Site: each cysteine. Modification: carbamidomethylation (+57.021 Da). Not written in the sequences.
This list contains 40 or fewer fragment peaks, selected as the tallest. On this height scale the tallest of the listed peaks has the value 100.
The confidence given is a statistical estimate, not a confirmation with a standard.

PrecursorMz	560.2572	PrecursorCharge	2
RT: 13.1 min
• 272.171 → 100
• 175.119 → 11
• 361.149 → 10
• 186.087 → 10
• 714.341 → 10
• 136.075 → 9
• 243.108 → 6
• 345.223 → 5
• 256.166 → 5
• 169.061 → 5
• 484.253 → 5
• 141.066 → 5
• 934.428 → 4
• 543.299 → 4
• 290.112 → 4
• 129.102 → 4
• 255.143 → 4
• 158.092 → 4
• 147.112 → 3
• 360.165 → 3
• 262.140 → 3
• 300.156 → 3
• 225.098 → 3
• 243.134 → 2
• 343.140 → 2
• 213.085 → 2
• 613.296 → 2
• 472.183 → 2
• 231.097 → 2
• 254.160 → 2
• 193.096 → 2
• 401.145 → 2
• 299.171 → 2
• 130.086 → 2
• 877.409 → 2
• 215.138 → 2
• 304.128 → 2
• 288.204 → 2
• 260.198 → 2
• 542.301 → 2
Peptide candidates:
1. ANGYTEPDPR - 99%
Modifications: none; Molecular formula: C47H70N14O18; Calculated mass: 1118.4993 Da; Mass error: +0.5 ppm; Matched intensity: 71%; Cleavages seen: 7 of 9; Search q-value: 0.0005; Precursor neutral mass: 1118.500 Da
Assignments: immonium Y at 136.08; a2 at 158.09; b2-NH3 at 169.06; y1 at 175.12; b2 at 186.09; internal-PD at 213.09; b3-H2O at 225.10; internal-TE at 231.10; b3 at 243.11; y2-H2O at 254.16; y2-NH3 at 255.14; y2 at 272.17; y4 at 484.25; y5 at 613.30; y6 at 714.34; y7 at 877.41; y8 at 934.43

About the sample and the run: The digestion used trypsin. MS2 spectra: HCD, acquired on Q Exactive.